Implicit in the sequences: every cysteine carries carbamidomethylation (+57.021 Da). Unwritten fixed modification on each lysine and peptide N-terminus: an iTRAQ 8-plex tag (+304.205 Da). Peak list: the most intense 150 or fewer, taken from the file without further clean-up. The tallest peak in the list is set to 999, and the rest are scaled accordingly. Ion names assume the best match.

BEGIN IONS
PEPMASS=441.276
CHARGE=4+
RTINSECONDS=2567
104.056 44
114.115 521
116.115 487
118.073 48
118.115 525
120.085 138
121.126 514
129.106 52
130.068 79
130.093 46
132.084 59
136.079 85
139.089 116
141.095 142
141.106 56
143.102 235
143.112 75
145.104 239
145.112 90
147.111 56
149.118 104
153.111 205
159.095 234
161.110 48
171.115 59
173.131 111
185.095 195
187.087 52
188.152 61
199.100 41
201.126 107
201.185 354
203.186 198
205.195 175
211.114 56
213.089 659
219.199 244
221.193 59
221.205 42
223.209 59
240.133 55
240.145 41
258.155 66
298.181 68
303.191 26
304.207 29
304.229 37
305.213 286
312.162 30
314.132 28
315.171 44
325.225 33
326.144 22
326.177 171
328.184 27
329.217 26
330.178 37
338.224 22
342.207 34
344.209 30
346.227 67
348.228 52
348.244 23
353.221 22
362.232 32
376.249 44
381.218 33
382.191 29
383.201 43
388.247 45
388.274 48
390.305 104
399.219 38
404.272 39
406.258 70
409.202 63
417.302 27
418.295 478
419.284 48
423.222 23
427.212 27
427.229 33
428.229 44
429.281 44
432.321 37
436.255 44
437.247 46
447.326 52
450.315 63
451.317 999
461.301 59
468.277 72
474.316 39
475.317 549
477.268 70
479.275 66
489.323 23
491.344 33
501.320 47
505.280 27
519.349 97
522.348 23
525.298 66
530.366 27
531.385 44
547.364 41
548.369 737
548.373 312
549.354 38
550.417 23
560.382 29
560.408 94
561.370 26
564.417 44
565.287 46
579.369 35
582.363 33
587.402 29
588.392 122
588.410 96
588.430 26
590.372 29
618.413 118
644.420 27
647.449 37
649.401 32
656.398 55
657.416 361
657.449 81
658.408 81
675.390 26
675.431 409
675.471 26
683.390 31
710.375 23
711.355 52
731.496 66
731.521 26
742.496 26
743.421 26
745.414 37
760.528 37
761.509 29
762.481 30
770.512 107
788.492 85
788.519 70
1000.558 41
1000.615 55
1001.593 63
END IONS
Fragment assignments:
ion	m/z
y1+ +K	451.317
y2+ +P	548.369
b1+ +L	418.295
b2+ +G	475.317
b4+ +LS	675.431
b5+ +I	788.519
y6-NH3++	479.275
b4-H2O+	657.416
b5-H2O+	770.512
a1+	390.305
a2+	447.326
a3+	560.408
intact tag	305.213
reporter	114.115
reporter	116.115
reporter	118.115
Match: LGLSIPDLTPK
Assignment confidence: 99%
Not ruled out: none close
Calculated monoisotopic mass: 1761.0861 Da
Protein: Transmembrane protein 65 (TMEM65, A0ABI7YIX9)

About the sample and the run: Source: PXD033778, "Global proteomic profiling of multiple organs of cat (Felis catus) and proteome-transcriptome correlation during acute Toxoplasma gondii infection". The sample under study is from Felis catus. Experimental condition: time: 7 days post-infection. The digestion used trypsin. Instrument: TripleTOF 5600.